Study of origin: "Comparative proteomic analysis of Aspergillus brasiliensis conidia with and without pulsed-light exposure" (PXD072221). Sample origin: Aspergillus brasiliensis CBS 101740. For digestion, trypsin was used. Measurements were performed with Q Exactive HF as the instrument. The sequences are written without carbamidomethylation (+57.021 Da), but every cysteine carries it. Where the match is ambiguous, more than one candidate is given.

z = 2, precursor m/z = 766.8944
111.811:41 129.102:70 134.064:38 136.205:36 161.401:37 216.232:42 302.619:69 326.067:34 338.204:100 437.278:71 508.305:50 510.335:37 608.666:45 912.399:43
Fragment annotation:
- 912.399: y7
- 338.204: b3 +[Gln->pyro-Glu]-QLI
- 437.278: b4 +V
- 508.305: b5 +A
- 129.102: y1-H2O
Top candidate: [Gln->pyro-Glu]-QLIVALNKM[Oxidation]DTCK (90%)
Matched intensity: 47% | Backbone bonds with an ion: 4 of 12 | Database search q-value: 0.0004 | Measured neutral mass: 1531.774 Da